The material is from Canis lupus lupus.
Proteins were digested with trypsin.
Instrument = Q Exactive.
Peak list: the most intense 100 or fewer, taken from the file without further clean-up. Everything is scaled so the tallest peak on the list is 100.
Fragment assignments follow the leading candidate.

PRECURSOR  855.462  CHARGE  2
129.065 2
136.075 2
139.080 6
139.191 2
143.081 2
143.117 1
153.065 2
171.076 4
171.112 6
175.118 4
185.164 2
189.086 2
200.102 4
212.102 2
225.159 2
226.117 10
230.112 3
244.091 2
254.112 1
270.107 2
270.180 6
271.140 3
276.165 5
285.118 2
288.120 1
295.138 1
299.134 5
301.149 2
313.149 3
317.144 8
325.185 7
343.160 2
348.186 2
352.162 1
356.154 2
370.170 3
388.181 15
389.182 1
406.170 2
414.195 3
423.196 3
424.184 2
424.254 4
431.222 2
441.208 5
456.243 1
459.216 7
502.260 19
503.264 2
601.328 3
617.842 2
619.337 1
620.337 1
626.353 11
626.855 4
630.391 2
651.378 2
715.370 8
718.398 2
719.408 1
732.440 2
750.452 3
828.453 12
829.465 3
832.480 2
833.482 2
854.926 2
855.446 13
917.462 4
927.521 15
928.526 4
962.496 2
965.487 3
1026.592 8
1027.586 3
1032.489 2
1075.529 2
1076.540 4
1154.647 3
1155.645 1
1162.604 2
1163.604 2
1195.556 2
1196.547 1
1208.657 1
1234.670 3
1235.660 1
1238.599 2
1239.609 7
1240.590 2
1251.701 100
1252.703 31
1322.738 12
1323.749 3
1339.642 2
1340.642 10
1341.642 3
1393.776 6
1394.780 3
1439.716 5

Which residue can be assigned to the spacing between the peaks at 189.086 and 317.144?
For a gap of 128.058, the match is glutamine (Q), with residue mass 128.059.

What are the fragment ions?
m/z 175.118: y1
m/z 276.165: y2
m/z 502.260: y4
m/z 601.328: y5
m/z 715.370: y6
m/z 828.453: y7
m/z 927.521: y8
m/z 1026.592: y9
m/z 1154.647: y10
m/z 1251.701: y11
m/z 626.353: y11²⁺
m/z 1322.738: y12
m/z 1393.776: y13
m/z 189.086: b2
m/z 317.144: b3
m/z 388.181: b4
m/z 459.216: b5
m/z 1208.657: b12
m/z 1234.670: y11-NH3
m/z 617.842: y11-NH3²⁺
m/z 171.076: b2-H2O
m/z 299.134: b3-H2O
m/z 370.170: b4-H2O
m/z 441.208: b5-H2O
m/z 431.222: a5
m/z 143.081: internal-AA
m/z 200.102: internal-QA
m/z 212.102: internal-TQ-H2O
m/z 226.117: internal-PQ
m/z 230.112: internal-TQ
m/z 271.140: internal-QAA
m/z 301.149: internal-TQA
m/z 325.185: internal-PQV
m/z 424.254: internal-PQVV
m/z 651.378: internal-PQVVLN
m/z 389.182: b4 isotope
m/z 503.264: y4 isotope
m/z 626.855: y11²⁺ isotope
m/z 928.526: y8 isotope
m/z 1027.586: y9 isotope
m/z 1155.645: y10 isotope
m/z 1252.703: y11 isotope
m/z 1323.749: y12 isotope
m/z 1394.780: y13 isotope

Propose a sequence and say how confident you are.
STQAAPQVVLNVPETR (0.99)